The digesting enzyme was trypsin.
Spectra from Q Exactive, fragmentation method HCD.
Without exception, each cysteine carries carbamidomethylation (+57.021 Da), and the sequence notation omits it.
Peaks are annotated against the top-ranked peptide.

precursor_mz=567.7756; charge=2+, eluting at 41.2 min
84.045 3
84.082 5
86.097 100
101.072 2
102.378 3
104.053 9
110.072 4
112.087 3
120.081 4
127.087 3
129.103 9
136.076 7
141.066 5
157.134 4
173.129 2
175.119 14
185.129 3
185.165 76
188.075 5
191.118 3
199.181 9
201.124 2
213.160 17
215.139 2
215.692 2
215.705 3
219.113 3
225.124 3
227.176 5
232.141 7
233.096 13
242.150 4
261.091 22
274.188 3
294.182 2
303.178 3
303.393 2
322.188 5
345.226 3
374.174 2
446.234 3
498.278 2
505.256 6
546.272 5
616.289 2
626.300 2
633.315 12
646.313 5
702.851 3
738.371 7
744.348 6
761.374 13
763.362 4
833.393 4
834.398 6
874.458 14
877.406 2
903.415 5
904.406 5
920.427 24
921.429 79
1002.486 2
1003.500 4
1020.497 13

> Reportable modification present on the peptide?
No, there is none to report.

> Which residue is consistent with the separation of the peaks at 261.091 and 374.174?
Observed 113.083, residue mass 113.084, matched to leucine or isoleucine (L/I).

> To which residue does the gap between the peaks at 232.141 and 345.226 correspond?
That is a gap of 113.085, so it matches leucine or isoleucine (L/I) (residue mass 113.084).

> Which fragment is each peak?
- 84.045: imm. E-H2O
- 86.097: imm. L/I
- 101.072: imm. Q
- 104.053: imm. M
- 112.087: imm. R-NH3
- 175.119: y1
- 232.141: y2
- 233.096: a2
- 261.091: b2
- 345.226: y3
- 374.174: b3
- 505.256: y4
- 616.289: y5-NH3
- 633.315: y5
- 744.348: y6-NH3
- 761.374: y6
- 874.458: y7
- 903.415: b7
- 1003.500: y8

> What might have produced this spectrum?
- MEIQQCIGR - 0.99

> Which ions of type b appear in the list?
b2, b3 and b7.

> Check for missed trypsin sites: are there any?
No.